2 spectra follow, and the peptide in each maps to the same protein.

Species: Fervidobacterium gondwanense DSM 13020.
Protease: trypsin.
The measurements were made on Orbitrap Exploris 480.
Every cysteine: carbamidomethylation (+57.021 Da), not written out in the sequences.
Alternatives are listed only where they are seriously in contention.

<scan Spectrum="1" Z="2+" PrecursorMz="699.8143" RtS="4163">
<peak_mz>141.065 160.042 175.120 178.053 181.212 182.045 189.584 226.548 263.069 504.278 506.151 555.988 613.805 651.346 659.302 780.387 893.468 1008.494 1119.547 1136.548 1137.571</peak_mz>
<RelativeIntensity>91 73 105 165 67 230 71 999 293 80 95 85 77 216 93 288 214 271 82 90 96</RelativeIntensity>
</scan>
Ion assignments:
y1	175.12
b2	263.07
y4	504.28
b4	506.15
y5	651.35
y6	780.39
y7	893.47
y8	1008.49
y9	1136.55
Best match: DM[Oxidation]QDIEFTVER
Chance of being right: 0.99

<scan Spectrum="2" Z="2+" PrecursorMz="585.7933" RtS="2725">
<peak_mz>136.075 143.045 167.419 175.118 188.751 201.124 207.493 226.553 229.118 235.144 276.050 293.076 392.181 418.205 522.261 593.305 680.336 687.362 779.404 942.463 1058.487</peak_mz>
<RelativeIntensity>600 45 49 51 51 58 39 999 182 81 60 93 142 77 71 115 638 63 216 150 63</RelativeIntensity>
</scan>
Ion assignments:
imm(Y)	136.08
y1	175.12
a2	201.12
b2	229.12
b3	392.18
y3-NH3	418.21
y5	593.31
y6	680.34
y7	779.40
y8	942.46
Best match: LDYVSASPYR
Chance of being right: 0.99

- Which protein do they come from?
  Pyruvate, phosphate dikinase (SAMN02745226_00613, A0A1M7S7Q3).

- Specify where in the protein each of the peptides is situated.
  DMQDIEFTVER (323-333), LDYVSASPYR (855-864).

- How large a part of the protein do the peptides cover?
  Of 881 residues, they cover 21 (2%).